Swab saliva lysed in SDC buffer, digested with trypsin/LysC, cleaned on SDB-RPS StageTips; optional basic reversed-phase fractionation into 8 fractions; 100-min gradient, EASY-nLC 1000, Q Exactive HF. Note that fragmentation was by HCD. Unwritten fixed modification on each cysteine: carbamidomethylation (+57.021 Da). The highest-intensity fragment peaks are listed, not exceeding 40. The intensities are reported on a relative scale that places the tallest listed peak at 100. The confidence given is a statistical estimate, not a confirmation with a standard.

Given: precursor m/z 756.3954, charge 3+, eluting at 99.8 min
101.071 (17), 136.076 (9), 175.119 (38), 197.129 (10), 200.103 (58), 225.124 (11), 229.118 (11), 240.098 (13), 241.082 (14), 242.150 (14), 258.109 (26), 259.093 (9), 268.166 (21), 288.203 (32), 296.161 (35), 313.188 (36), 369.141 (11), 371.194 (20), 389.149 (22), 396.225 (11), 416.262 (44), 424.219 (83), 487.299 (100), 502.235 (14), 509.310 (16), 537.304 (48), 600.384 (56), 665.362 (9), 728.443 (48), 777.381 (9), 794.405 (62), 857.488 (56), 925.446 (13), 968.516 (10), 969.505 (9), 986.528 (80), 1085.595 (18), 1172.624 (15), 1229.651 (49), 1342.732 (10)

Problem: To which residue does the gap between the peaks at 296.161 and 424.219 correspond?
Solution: Difference 128.058, in line with glutamine (Q) (residue mass 128.059).

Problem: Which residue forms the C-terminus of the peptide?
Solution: R (arginine).

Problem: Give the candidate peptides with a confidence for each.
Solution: [Gln->pyro-Glu]-QLAQIQEMIGSVEEQLAQLR
How sure: very high

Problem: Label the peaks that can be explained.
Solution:
* 101.07 = imm Q
* 175.12 = y1
* 197.13 = a2
* 200.10 = int. AQ
* 225.12 = b2
* 229.12 = int. VE
* 240.10 = int. QE-H2O
* 241.08 = int. EE-H2O
* 242.15 = int. QI
* 258.11 = int. QE
* 259.09 = int. EE
* 268.17 = a3
* 288.20 = y2
* 296.16 = b3
* 313.19 = int. LAQ
* 371.19 = int. IQE
* 389.15 = int. QEM
* 396.23 = a4
* 416.26 = y3
* 424.22 = b4
* 487.30 = y4
* 502.24 = int. IQEM
* 509.31 = a5
* 537.30 = b5
* 600.38 = y5
* 665.36 = b6
* 728.44 = y6
* 777.38 = b7-NH3
* 794.41 = b7
* 857.49 = y7
* 925.45 = b8
* 968.52 = y8-H2O
* 969.51 = y8-NH3
* 986.53 = y8
* 1085.60 = y9
* 1172.62 = y10
* 1229.65 = y11
* 1342.73 = y12

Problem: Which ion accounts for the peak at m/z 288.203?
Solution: The peak at m/z 288.203 is the ion y2, which here means the last 2 residues (LR), charge 1+.